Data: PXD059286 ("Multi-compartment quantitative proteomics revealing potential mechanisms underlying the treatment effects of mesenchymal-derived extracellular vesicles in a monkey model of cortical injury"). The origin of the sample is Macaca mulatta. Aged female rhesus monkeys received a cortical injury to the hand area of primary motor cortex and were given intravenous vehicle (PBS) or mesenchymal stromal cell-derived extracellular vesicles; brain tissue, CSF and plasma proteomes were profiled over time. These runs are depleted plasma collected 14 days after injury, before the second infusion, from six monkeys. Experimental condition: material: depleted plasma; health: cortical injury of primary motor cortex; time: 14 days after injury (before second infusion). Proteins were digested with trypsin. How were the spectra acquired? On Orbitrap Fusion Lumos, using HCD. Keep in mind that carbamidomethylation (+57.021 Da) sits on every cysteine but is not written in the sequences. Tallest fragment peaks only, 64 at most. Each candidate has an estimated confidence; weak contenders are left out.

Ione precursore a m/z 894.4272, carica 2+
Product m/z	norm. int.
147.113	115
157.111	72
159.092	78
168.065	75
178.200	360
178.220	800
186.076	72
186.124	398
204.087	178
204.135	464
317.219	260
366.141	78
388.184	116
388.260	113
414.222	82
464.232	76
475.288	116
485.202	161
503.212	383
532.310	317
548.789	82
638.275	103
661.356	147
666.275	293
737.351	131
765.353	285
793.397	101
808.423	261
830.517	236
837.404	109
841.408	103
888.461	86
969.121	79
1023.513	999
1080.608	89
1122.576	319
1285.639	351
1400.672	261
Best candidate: DSGKDYVSQFEGSALGK
Confidence: 99%
Could also be: none close
Modifications: none | Formula: C77H118N20O29 | Source protein: Apolipoprotein A-I (APOA1, F7FQM7) | Taxon: Macaca mulatta | Order not shown by the fragments: D1-S2, G3-K4, S8-Q9
Peak assignments: 147.113 (y1); 186.124 (y2-18); 204.135 (y2); 317.219 (y3); 388.184 (b4); 388.260 (y4); 475.288 (y5); 485.202 (b5-18); 503.212 (b5); 532.310 (y6); 661.356 (y7); 666.275 (b6); 793.397 (y15^2); 808.423 (y8); 1023.513 (y10); 1122.576 (y11); 1285.639 (y12); 1400.672 (y13)